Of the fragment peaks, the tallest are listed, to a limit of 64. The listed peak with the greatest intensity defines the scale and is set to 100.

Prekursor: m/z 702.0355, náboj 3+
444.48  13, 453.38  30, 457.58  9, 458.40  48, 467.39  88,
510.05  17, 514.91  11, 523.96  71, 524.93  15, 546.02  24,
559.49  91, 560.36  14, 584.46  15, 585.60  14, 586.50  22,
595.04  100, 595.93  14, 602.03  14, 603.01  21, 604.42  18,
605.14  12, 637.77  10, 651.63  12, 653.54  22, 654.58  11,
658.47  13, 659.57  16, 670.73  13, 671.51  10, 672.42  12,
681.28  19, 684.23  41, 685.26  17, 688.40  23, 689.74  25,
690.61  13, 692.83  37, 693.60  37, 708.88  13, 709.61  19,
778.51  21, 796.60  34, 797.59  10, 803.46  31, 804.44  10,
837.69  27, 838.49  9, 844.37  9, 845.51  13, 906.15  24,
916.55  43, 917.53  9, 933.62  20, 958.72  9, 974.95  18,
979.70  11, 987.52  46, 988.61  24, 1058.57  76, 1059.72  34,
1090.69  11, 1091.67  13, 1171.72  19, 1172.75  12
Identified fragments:
| m/z | ion |
|---|---|
| 595.04 | b11²⁺ |
| 559.49 | b10²⁺ |
| 467.39 | b8²⁺ |
| 1058.57 | y9 |
| 523.96 | b9²⁺ |
| 987.52 | y8 |
| 916.55 | y7 |
| 796.60 | b7 |
| 1059.72 | y9 M+1 |
| 803.46 | y6 |
| 837.69 | b15²⁺ |
| 906.15 | b16²⁺ |
| 988.61 | y8 M+1 |
| 688.40 | y5 |
| 778.51 | b7-H2O |
| 933.62 | b8 |
| 1171.72 | y10 |
| 560.36 | y4 |
| 708.88 | b13²⁺ |
| 651.63 | b12²⁺ |
| 1172.75 | y10 M+1 |
| 979.70 | b17²⁺ |
| 804.44 | y6 M+1 |
| 797.59 | b7 M+1 |
| 917.53 | y7 M+1 |
Candidates, best first: {"RPVLNESHLAAIDQEHFK": "low", "RPVLNESHIAAIDQEHFK": "low"}
I/L variants: identical fragment masses.

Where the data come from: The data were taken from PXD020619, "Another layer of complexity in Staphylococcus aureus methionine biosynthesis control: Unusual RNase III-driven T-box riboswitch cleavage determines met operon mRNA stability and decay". The sample under study is from Staphylococcus aureus subsp. aureus str. Newman. Digestion: trypsin. Peptides were fragmented with CID. MS2 resolution: low (0.5 m/z tolerance).